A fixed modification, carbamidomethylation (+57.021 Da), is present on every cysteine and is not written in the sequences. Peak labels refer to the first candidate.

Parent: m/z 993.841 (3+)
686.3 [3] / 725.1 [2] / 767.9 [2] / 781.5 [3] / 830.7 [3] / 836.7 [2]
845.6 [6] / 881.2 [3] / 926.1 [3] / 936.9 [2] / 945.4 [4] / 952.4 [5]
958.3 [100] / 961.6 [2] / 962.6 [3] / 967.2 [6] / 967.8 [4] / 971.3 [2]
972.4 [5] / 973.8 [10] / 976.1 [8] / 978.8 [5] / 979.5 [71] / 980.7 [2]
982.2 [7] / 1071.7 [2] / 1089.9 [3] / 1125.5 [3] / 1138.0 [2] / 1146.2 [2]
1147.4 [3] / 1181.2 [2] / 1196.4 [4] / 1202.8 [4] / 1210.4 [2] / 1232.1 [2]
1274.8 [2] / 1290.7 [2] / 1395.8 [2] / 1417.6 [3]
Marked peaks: no ion series assigned
Best candidate: no reliable match
Precursor neutral mass: 2978.501 Da

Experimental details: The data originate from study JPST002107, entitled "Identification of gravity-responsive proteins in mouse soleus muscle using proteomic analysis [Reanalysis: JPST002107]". The biological source of the sample is Mus musculus. Digest: trypsin. The spectra come from LTQ Orbitrap Elite, and fragmentation was by CID. Fragment masses are of low resolution, good to about 0.5 m/z.